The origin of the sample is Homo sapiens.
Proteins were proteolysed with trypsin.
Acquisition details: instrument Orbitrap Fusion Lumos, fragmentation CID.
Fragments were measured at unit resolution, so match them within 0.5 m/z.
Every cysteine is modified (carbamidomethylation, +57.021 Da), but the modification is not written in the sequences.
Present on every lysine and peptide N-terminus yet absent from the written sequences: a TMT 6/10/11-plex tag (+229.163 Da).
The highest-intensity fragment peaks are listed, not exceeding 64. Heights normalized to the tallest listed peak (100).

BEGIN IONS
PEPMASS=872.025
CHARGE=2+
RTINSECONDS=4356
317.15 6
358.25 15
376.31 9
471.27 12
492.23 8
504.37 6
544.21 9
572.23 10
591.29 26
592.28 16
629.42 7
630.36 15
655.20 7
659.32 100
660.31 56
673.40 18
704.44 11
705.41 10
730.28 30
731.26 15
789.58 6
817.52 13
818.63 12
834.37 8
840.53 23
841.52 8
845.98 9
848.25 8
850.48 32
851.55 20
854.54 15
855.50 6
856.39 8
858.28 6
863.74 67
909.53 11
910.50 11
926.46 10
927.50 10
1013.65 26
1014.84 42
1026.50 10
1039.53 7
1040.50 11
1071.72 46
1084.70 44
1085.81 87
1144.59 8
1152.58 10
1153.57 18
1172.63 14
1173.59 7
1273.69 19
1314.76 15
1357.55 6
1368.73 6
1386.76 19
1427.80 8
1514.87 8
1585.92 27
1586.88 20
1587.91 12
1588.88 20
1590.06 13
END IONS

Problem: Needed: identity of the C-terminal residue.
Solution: Lysine (K)

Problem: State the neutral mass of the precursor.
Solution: Multiplying (m/z − 1.00728) by 2 gives a neutral mass of 1742.035 Da.

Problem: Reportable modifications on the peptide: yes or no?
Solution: Modifications to report: none.

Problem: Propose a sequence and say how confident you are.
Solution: SINDAPVLISQK (99%)

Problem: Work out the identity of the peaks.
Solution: 317.15 -> b1, 358.25 -> y1-H2O, 376.31 -> y1, 504.37 -> y2, 544.21 -> b3, 591.29 -> y3, 659.32 -> b4, 660.31 -> b4 isotope, 704.44 -> y4, 730.28 -> b5, 731.26 -> b5 isotope, 817.52 -> y5, 909.53 -> b7-NH3, 926.46 -> b7, 1013.65 -> y7, 1039.53 -> b8, 1084.70 -> y8, 1152.58 -> b9

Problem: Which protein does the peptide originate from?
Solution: Complement component C9 (C9, P02748), residues 461 to 472.

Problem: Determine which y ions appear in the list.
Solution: y1, y2, y3, y4, y5, y7 and y8.